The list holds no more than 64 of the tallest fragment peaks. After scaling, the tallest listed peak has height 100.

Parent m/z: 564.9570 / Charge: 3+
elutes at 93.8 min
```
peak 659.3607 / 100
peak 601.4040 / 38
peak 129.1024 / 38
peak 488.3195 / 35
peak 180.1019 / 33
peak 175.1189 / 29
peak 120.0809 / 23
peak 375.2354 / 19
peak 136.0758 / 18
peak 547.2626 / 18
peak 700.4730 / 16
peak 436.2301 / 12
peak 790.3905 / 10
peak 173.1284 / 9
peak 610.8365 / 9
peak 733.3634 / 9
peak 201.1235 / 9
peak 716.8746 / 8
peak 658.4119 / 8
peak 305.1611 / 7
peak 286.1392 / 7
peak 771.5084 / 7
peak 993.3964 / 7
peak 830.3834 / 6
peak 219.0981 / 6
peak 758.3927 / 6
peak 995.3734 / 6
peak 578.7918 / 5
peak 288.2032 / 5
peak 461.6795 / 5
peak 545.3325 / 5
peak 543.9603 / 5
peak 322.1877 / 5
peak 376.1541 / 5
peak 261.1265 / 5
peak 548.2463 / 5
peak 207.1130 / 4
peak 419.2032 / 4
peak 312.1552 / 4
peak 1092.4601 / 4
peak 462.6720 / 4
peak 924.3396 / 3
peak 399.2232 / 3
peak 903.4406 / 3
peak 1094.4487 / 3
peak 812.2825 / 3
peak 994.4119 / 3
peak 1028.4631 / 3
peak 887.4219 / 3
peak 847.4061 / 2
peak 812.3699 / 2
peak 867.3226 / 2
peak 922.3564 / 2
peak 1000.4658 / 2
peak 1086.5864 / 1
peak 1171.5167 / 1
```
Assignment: LM[+15.9949]DPPSNEAVLLSIR with a sodium ion in place of a proton (+21.982 Da); the site is not settled
Confidence in the match: good
Protein: ATP-dependent DNA/RNA helicase DHX36 (DHX36, Q9H2U1)
Organism: Homo sapiens
Precursor neutral mass: 1691.849 Da
Peak identities:
y1 175.1189
y2 288.2032
y3 375.2354
y4 488.3195
y5 601.4040
y6 700.4730
y7 771.5084
y11²⁺ 610.8365
y12²⁺ 659.3607
y13²⁺ 716.8746
y14²⁺ 790.3905
b2 261.1265
b3 376.1541
b8 922.3564
b9 993.3964
b10 1092.4601
y14-CH4SO²⁺ 758.3927
b3-CH4SO 312.1552
b10-CH4SO 1028.4631
internal LS-CO 173.1284
internal LS 201.1235

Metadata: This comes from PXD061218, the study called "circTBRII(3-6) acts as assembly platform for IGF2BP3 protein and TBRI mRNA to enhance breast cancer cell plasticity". Sample from Homo sapiens. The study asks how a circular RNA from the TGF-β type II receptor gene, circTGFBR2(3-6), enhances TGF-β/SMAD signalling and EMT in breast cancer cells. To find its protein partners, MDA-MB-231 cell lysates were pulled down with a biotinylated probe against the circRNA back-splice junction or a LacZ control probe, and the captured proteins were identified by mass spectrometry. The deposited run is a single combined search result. Experimental condition: strain: MDA-MB-231; material: cell lysate; extract: RNA pull-down with biotinylated antisense probe, on-bead tryptic digest. Digestion protease: trypsin. Instrument: Orbitrap Exploris 480 (fragmentation by HCD).